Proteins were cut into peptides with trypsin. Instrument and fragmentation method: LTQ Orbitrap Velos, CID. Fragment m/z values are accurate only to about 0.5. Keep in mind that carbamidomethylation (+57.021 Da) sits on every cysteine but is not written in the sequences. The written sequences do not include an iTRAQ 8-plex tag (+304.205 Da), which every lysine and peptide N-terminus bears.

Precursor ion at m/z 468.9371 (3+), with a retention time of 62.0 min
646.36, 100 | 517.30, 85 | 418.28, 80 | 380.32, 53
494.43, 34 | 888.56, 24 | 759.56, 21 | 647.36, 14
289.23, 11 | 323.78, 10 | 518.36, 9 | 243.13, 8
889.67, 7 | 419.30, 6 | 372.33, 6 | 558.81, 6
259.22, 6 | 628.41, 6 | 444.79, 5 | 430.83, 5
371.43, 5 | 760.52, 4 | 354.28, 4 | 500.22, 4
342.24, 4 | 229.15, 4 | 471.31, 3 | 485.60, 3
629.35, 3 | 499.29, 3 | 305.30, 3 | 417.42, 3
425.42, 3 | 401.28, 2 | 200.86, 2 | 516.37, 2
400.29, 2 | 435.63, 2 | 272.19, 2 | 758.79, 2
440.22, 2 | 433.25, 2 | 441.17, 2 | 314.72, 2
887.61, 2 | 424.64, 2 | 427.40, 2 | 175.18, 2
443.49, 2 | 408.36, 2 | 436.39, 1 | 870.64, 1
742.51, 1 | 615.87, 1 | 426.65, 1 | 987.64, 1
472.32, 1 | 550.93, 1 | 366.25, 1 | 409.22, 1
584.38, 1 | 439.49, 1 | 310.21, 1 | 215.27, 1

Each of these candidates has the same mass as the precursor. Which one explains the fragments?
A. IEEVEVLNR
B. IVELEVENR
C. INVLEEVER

B; IVELEVENR. Looking at matched b and y ions, we get 5 for A, 13 for B and 4 for C.

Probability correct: 99%
Fragment matches: y2 +NR (289.23); y3 +E (418.28); y4 +V (517.30); y5 +E (646.36); y5++ (323.78); b4 (759.56); b7++ +EVE (558.81); y2-NH3 (272.19); y3-H2O (400.29); y3-NH3 (401.28); y6++ or b4++ (380.32); y8++ or b6++ (494.43); b5 or y7 (888.56); y3 isotope (419.30); y4 isotope (518.36); y5 isotope (647.36); b4 isotope (760.52)